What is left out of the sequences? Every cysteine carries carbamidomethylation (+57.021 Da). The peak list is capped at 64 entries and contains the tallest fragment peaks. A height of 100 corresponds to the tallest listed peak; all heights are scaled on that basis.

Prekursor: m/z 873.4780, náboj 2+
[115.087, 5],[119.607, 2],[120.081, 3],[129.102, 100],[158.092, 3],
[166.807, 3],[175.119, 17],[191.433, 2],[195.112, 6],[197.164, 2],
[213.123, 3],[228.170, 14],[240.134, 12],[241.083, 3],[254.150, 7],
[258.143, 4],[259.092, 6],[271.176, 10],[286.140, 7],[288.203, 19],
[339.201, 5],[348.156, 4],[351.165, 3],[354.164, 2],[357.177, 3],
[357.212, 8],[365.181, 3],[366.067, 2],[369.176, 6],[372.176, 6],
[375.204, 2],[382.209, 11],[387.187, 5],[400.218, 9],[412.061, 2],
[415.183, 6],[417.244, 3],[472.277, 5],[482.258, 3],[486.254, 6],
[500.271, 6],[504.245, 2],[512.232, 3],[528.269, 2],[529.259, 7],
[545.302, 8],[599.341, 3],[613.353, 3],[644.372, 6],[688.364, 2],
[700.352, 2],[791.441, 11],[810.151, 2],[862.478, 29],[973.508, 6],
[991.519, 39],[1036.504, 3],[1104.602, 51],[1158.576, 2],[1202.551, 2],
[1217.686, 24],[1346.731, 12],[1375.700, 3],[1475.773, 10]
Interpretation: [Carbamyl]-VKEEIIEAFVQELR (prob. 0.99)
Calculated monoisotopic mass: 1744.9360 Da; Error: +3.1 ppm; Share of listed intensity explained: 63%; Source protein: Vasodilator-stimulated phosphoprotein (VASP, P50552); Residues: 362-375; Species: Homo sapiens; Measured neutral mass: 1744.941 Da; Residues whose order the peaks leave open: V1-K2
Matched peaks: [(1104.602, "y9"), (991.519, "y8"), (862.478, "y7"), (1217.686, "y10"), (288.203, "y2"), (175.119, "y1"), (1346.731, "y11"), (240.134, "KE-H2O internal"), (791.441, "y6"), (382.209, "b3-H2O"), (1475.773, "y12"), (271.176, "b2"), (400.218, "b3"), (545.302, "y4"), (254.150, "b2-NH3"), (529.259, "b4"), (644.372, "y5"), (259.092, "EE internal"), (500.271, "KEEI internal"), (372.176, "EEI internal"), (973.508, "y8-H2O"), (369.176, "KEE-H2O internal"), (387.187, "KEE internal"), (115.087, "a1"), (258.143, "KE internal"), (348.156, "EAF internal"), (241.083, "EE-H2O internal"), (417.244, "y3"), (120.081, "imm(F)"), (158.092, "y1-NH3"), (512.232, "b4-NH3"), (357.177, "VQE internal"), (504.245, "FVQE internal"), (354.164, "EEI-H2O internal"), (375.204, "FVQ internal")]

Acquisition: The material is from Homo sapiens. The sample: clinical group: histologically normal; time: adult; material: platelets; extract: basic reversed-phase peptide fractionation; method: basic reversed-phase fractionation, LTQ Orbitrap Velos; fraction: 24. Cleavage enzyme: trypsin. The technique used to fragment the peptides was HCD.